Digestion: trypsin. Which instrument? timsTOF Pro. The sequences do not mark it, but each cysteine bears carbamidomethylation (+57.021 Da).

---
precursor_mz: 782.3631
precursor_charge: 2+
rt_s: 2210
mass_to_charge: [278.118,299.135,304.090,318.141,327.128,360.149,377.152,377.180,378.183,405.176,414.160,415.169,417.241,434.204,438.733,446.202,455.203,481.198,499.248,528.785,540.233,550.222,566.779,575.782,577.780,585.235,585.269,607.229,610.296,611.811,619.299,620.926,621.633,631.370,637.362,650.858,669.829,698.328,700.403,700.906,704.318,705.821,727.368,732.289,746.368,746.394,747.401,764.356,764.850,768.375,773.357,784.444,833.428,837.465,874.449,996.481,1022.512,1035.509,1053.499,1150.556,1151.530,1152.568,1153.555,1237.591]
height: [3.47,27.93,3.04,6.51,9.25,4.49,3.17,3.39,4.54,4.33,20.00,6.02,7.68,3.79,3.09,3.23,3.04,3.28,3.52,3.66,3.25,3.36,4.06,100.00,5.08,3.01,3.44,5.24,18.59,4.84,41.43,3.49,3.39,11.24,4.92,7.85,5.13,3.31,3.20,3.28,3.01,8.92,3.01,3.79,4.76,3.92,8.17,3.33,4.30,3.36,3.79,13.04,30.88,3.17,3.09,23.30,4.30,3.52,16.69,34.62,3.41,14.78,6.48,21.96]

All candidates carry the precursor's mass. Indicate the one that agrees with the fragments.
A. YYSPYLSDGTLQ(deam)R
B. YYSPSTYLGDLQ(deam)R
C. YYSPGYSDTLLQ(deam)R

Answer: C, YYSPGYSDTLLQ(deam)R. How many b and y ions match? 7 for A, 7 for B and 11 for C.

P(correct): 98%
Marked peaks: y10++ 575.78 | y11++ 619.30 | y10 1150.56 | y7 833.43 | a2 299.14 | y8 996.48 | y11 1237.59 | b3 414.16 | y11-H2O++ 610.30 | y9 1053.50 | y5 631.37 | b2 327.13 | y3 417.24 | internal PGY 318.14 | y10-H2O++ 566.78 | y6 746.39 | p-H2O++ 773.36 | y9-H2O 1035.51 | b5-H2O 550.22